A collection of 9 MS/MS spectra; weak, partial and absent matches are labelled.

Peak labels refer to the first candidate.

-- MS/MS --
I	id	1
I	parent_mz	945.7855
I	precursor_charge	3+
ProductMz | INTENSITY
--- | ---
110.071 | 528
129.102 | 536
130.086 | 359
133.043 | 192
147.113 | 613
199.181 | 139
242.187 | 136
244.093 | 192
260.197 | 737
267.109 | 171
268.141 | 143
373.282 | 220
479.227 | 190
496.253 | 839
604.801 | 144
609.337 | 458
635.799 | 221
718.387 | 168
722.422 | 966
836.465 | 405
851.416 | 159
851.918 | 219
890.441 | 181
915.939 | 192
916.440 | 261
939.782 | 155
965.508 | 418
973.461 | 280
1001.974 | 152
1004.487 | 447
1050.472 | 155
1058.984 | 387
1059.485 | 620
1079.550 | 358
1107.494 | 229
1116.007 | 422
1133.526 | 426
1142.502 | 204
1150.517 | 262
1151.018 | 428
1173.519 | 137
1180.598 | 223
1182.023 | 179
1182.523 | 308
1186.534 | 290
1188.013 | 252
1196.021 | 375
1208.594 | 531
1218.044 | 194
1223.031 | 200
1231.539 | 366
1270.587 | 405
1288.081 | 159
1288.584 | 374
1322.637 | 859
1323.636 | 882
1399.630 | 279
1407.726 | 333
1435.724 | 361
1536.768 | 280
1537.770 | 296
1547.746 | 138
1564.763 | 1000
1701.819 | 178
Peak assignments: 110.071 is Imm-H; 129.102 is y(1)-H2O+; 130.086 is y(1)-NH3+; 133.043 is Imm-C(cam); 147.113 is y(1)+; 242.187 is y(2)-H2O+; 244.093 is internal-NE; 260.197 is y(2)+; 267.109 is internal-EH; 268.141 is b(2)+; 373.282 is y(3)+; 479.227 is b(4)-NH3+; 496.253 is b(4)+; 604.801 is b(10)++; 609.337 is b(5)+; 635.799 is y(11)++; 718.387 is y(6)+; 722.422 is b(6)+; 836.465 is b(7)+; 851.416 is b(14)++; 851.918 is b(14)++ 13C; 890.441 is y(8)+; 915.939 is b(15)++; 916.440 is b(15)++ 13C; 939.782 is precursor-NH3+++; 965.508 is b(8)+; 1004.487 is y(9)+; 1050.472 is b(18)-NH3++; 1058.984 is b(18)++; 1059.485 is b(18)++ 13C; 1079.550 is b(9)+; 1107.494 is b(19)-NH3++; 1116.007 is b(19)++; 1133.526 is y(10)+; 1180.598 is a(10)+; 1196.021 is b(20)++; 1208.594 is b(10)+; 1223.031 is b(21)-NH3++; 1231.539 is b(21)++; 1270.587 is y(11)+; 1288.081 is b(22)++; 1288.584 is b(22)++ 13C; 1322.637 is b(11)+; 1323.636 is b(11)+ 13C; 1399.630 is y(12)+; 1407.726 is a(12)+; 1435.724 is b(12)+; 1536.768 is a(13)+; 1537.770 is a(13)+ 13C; 1547.746 is b(13)-NH3+; 1564.763 is b(13)+; 1701.819 is b(14)+
Candidates:
* [-17.0265]-QRLDLINENENIEHENGDNC[+57.0215]AILK isolated at M+1 [0.99]
Monoisotopic mass: 2833.3301 Da | Stretches of unproven order: Q1-R2, L3-D4, G17-D18

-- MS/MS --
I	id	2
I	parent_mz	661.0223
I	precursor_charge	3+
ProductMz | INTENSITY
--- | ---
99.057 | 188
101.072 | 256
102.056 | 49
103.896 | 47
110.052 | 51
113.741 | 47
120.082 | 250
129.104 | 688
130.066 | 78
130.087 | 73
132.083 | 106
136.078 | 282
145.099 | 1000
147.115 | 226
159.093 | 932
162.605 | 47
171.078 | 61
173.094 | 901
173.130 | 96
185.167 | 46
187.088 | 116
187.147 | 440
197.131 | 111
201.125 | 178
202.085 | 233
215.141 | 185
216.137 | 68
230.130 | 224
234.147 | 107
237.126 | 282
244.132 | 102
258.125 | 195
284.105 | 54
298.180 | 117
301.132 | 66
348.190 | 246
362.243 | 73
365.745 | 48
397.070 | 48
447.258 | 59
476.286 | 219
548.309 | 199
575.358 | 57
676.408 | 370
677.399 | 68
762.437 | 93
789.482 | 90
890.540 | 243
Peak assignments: nothing assigned
Candidates: no peptide assigned

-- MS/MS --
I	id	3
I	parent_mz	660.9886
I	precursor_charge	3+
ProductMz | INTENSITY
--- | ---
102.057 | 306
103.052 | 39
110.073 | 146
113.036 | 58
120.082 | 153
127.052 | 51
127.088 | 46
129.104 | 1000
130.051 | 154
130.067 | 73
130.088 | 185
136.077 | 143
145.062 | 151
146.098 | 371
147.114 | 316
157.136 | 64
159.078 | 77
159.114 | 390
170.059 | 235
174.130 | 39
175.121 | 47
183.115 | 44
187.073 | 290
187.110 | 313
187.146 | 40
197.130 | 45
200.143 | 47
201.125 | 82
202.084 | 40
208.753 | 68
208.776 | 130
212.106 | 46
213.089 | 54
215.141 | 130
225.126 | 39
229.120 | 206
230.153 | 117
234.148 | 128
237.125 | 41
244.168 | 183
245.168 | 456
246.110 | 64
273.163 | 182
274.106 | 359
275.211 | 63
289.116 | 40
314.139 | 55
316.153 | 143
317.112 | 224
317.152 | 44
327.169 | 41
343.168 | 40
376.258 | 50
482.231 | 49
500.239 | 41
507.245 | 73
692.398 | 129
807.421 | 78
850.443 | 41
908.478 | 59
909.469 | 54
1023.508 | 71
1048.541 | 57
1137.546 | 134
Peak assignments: 102.057 is a(1)+; 129.104 is y(1)-H2O+; 130.051 is b(1)+; 130.088 is y(1)-NH3+; 147.114 is y(1)+; 159.078 is a(2)+; 187.073 is b(2)+; 246.110 is internal-SSA; 275.211 is y(2)+; 316.153 is internal-EVS; 317.152 is internal-SSAA; 343.168 is internal-LND; 376.258 is y(3)+; 692.398 is y(7)+; 807.421 is y(8)+; 908.478 is y(9)+; 909.469 is y(9)+ 13C; 1023.508 is y(10)+; 1137.546 is y(11)+
Candidates:
* [+42.0106]-SGEVSVELNDTDSSAATKK isolated at M+1 [0.85]
Monoisotopic mass: 1978.9331 Da | Stretches of unproven order: E3-L8, S13-A16

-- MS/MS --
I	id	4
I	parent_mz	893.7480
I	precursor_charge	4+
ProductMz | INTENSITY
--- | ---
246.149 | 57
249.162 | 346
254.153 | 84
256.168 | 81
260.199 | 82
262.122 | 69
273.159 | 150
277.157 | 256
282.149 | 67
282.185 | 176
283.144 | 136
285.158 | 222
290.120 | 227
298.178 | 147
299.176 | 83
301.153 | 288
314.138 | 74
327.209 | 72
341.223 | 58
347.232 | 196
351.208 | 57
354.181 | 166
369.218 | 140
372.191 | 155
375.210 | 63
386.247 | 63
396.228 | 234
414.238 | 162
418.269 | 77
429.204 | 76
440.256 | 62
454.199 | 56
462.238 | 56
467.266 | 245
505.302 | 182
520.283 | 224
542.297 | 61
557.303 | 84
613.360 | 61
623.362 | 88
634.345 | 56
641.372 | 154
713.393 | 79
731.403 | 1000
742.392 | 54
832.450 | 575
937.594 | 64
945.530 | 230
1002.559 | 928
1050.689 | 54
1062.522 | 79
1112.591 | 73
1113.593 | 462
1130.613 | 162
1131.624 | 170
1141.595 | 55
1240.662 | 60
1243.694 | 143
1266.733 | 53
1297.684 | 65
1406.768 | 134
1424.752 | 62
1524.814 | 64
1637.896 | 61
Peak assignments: nothing assigned
Candidates: not identified

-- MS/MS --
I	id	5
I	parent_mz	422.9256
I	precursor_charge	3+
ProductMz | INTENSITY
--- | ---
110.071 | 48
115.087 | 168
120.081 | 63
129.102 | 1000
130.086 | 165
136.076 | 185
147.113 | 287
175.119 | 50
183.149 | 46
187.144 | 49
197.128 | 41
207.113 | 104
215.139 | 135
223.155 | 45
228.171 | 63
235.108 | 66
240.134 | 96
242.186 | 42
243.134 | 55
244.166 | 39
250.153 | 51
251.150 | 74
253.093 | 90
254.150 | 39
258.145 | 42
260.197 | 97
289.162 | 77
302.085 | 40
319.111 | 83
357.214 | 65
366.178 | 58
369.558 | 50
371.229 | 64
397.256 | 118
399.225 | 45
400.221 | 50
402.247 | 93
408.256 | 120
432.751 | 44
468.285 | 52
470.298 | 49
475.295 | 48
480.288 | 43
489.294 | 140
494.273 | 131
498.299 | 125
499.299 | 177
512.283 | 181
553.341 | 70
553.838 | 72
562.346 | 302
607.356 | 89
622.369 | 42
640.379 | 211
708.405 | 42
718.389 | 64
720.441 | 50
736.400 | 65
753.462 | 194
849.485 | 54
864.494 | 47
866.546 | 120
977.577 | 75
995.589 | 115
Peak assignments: 110.071 is Imm-H; 129.102 is y(1)-H2O+; 130.086 is y(1)-NH3+; 147.113 is y(1)+; 215.139 is internal-EI-CO; 223.155 is internal-HI-CO; 240.134 is internal-KE-H2O; 242.186 is a(2)+; 243.134 is internal-EI; 251.150 is internal-HI; 253.093 is internal-DH; 258.145 is internal-KE; 260.197 is y(2)+; 357.214 is internal-LKD; 366.178 is internal-DHI; 371.229 is a(3)+; 397.256 is y(3)+; 399.225 is b(3)+; 470.298 is internal-ILKD; 489.294 is y(8)-H2O++; 494.273 is y(4)-H2O+; 498.299 is y(8)++; 512.283 is y(4)+; 553.341 is y(9)-H2O++; 553.838 is y(9)-NH3++; 562.346 is y(9)++; 622.369 is y(5)-H2O+; 640.379 is y(5)+; 866.546 is y(7)+; 977.577 is y(8)-H2O+; 995.589 is y(8)+
Candidates:
* [+42.0106]-VKEILKDHIK isolated at M+2 [0.90]
Monoisotopic mass: 1263.7551 Da | Stretches of unproven order: none

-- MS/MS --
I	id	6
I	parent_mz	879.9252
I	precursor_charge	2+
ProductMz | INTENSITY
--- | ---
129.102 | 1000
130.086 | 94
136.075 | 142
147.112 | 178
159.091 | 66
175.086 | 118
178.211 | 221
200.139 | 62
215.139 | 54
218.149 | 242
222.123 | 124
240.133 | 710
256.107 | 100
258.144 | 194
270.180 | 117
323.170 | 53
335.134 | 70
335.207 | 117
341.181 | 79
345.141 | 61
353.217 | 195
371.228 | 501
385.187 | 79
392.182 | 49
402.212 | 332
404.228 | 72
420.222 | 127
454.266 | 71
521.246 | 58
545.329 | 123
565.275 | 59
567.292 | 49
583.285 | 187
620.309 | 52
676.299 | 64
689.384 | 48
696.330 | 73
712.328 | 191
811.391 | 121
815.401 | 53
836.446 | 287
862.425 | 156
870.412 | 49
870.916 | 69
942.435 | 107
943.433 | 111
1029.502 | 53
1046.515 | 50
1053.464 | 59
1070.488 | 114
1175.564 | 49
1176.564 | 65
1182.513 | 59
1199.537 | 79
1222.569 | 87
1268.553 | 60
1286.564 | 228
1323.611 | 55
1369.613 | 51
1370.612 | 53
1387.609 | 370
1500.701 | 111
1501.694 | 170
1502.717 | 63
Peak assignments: 129.102 is y(1)-H2O+; 130.086 is y(1)-NH3+; 136.075 is Imm-Y; 147.112 is y(1)+; 159.091 is Imm-W; 200.139 is y(2)-H2O+; 215.139 is internal-LT; 218.149 is y(2)+; 240.133 is b(2)-H2O+; 258.144 is b(2)+; 345.141 is internal-SEQ; 353.217 is b(3)-H2O+; 371.228 is b(3)+; 392.182 is internal-VEY; 402.212 is y(3)-H2O+; 420.222 is y(3)+; 454.266 is b(4)-H2O+; 565.275 is y(4)-H2O+; 583.285 is y(4)+; 712.328 is y(5)+; 811.391 is y(6)+; 870.412 is precursor-H2O++; 870.916 is precursor-NH3++; 942.435 is y(7)+; 943.433 is y(7)+ 13C; 1046.515 is b(9)+; 1053.464 is y(8)-NH3+; 1070.488 is y(8)+; 1175.564 is b(10)+; 1176.564 is b(10)+ 13C; 1182.513 is y(9)-NH3+; 1199.537 is y(9)+; 1268.553 is y(10)-H2O+; 1286.564 is y(10)+; 1369.613 is y(11)-H2O+; 1370.612 is y(11)-H2O+ 13C; 1387.609 is y(11)+; 1500.701 is y(12)+; 1501.694 is y(12)+ 13C; 1502.717 is y(12)+ 13C2
Candidates:
* EKLTSEQMVEYW[+15.9949]AK isolated at M+1 [0.99]
Monoisotopic mass: 1756.8342 Da | Stretches of unproven order: E1-K2

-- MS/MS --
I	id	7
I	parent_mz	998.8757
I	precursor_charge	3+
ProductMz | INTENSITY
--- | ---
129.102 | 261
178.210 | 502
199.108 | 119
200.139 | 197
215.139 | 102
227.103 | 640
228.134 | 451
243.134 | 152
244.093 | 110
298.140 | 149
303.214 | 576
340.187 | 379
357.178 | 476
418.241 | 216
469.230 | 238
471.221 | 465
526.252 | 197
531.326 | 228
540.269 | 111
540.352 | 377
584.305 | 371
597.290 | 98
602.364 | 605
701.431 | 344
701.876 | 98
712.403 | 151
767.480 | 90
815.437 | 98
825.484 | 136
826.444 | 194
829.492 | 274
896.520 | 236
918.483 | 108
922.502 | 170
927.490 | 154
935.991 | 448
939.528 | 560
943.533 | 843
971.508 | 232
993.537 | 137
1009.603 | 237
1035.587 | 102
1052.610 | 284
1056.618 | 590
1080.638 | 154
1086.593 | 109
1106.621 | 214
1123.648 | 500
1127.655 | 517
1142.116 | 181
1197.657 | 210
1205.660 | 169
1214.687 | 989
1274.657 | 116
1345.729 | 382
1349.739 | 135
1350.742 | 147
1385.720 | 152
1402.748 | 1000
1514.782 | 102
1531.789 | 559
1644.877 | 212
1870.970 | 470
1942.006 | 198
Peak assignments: nothing assigned
Candidates: unknown

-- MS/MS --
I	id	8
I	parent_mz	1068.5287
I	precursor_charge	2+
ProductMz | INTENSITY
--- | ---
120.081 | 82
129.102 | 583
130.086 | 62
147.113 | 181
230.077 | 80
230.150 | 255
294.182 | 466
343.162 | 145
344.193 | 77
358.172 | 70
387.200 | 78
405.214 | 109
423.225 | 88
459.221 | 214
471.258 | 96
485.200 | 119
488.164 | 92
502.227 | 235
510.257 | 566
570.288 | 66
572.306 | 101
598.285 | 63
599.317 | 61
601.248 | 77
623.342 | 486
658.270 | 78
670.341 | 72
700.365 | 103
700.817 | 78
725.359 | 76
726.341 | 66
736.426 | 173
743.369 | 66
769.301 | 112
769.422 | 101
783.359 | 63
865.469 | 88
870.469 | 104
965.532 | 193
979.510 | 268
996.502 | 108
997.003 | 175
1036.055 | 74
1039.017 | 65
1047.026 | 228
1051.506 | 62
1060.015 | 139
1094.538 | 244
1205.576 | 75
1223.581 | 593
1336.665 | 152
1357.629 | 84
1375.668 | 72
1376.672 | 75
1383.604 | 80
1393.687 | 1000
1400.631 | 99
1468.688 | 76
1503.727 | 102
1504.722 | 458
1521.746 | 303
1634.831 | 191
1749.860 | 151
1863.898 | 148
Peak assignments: 120.081 is Imm-F; 129.102 is y(1)-H2O+; 130.086 is y(1)-NH3+; 147.113 is y(1)+; 230.077 is internal-DN; 294.182 is y(2)+; 405.214 is y(3)-H2O+; 423.225 is y(3)+; 488.164 is internal-EDNE; 510.257 is y(4)+; 623.342 is y(5)+; 700.817 is b(12)++; 736.426 is y(6)+; 783.359 is b(7)-NH3+; 865.469 is y(7)+; 979.510 is y(8)+; 997.003 is y(17)++; 1060.015 is precursor-NH3++; 1094.538 is y(9)+; 1205.576 is y(10)-H2O+; 1223.581 is y(10)+; 1336.665 is y(11)+; 1375.668 is y(12)-H2O+; 1376.672 is y(12)-NH3+; 1383.604 is b(12)-NH3+; 1393.687 is y(12)+; 1400.631 is b(12)+; 1503.727 is y(13)-H2O+; 1504.722 is y(13)-NH3+; 1521.746 is y(13)+; 1634.831 is y(14)+; 1749.860 is y(15)+
Candidates:
* [+42.0106]-TKN[+0.9840]DLQGIEDNEILSEFK [0.90]
Monoisotopic mass: 2135.0270 Da | Stretches of unproven order: K2-N3

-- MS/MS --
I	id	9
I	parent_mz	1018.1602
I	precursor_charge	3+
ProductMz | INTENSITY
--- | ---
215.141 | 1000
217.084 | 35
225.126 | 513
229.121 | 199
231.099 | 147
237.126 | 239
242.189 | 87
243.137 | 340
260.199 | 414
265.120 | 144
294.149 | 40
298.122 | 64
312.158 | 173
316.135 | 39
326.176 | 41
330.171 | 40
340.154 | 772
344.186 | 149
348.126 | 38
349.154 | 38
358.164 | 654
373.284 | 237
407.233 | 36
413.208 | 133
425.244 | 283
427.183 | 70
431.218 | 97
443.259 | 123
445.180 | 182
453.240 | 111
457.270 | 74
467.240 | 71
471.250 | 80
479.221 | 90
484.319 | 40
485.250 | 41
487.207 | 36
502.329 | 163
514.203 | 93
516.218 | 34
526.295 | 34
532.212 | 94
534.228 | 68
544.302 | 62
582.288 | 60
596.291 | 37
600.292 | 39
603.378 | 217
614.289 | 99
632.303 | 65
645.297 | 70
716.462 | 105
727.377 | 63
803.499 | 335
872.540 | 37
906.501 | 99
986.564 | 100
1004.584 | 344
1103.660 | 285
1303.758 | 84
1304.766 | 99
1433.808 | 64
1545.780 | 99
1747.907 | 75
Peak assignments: nothing assigned
Candidates: not identified

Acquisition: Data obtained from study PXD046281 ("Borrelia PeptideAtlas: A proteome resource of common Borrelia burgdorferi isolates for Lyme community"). Sampled organism(s): Borreliella burgdorferi. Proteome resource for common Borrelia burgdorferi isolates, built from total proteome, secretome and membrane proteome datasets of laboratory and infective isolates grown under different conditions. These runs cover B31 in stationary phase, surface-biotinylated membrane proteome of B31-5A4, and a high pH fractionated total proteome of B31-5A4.